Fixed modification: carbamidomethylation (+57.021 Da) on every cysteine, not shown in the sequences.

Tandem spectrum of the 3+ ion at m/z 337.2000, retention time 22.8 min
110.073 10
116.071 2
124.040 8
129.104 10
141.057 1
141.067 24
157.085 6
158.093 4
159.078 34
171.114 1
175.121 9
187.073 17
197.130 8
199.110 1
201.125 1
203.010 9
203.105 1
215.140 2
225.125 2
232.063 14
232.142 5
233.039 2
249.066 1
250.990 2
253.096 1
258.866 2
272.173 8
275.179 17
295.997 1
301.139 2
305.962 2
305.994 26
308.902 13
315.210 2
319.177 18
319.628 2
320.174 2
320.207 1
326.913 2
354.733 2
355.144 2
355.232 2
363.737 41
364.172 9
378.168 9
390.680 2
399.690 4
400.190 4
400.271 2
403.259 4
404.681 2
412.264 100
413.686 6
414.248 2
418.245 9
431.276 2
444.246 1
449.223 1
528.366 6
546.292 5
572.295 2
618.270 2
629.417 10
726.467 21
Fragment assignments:
| m/z | ion |
|---|---|
| 175.121 | y(1) |
| 272.173 | y(2) |
| 400.271 | y(3) |
| 528.366 | y(4) |
| 629.417 | y(5) |
| 315.210 | y(5)^2 |
| 726.467 | y(6) |
| 363.737 | y(6)^2 |
| 412.264 | y(7)^2 |
| 275.179 | y(7)^3 |
| 187.073 | b(2) |
| 418.245 | b(8)^2 |
| 158.093 | y(1)-17 |
| 354.733 | y(6)-18^2 |
| 403.259 | y(7)-18^2 |
| 159.078 | a(2) |
| 171.114 | internal PT-28 |
| 199.110 | internal PT |
Top hit: GEPPTKKPR (confident)
Formula: C44H76N14O13
Monoisotopic mass: 1008.5716 Da
Precursor mass error: +6.5 ppm
Share of listed intensity explained: 55%
Organism: Homo sapiens
Observed mass: 1008.578 Da

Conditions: Source species: Homo sapiens. Method used for fragmentation: HCD.